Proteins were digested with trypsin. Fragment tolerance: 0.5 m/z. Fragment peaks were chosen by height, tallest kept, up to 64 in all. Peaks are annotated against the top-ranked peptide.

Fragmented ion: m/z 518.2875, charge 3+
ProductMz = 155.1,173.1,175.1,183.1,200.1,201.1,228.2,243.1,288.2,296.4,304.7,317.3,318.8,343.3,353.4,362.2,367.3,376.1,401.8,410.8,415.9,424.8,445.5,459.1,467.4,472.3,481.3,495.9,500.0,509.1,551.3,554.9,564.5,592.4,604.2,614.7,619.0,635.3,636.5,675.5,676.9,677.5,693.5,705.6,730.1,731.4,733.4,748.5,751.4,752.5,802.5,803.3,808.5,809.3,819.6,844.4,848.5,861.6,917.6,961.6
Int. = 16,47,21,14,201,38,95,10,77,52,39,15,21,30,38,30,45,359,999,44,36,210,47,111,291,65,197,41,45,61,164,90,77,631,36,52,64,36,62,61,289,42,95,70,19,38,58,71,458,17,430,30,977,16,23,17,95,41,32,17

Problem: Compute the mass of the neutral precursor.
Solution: 1551.841 Da, where the mass equals 3 times (m/z − 1.00728).

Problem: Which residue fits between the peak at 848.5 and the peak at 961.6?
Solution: Observed 113.1, residue mass 113.1, matched to leucine or isoleucine (L/I).

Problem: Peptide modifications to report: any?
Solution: No modifications to list.

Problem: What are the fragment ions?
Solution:
* 317.3 = y(3)
* 445.5 = y(4)
* 592.4 = y(5)
* 705.6 = y(6)
* 353.4 = y(6)^2
* 802.5 = y(7)
* 401.8 = y(7)^2
* 917.6 = y(8)
* 459.1 = y(8)^2
* 676.9 = y(12)^2
* 636.5 = b(6)
* 318.8 = b(6)^2
* 751.4 = b(7)
* 376.1 = b(7)^2
* 848.5 = b(8)
* 424.8 = b(8)^2
* 961.6 = b(9)
* 481.3 = b(9)^2
* 554.9 = b(10)^2
* 619.0 = b(11)^2
* 675.5 = b(12)^2
* 173.1 = a(2)
* 752.5 = b(7) iso1

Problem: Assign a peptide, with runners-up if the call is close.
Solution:
#1 SLAHNIDPIFQIGK [99%]

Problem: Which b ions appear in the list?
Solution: b6, b7, b8, b9, b10, b11 and b12.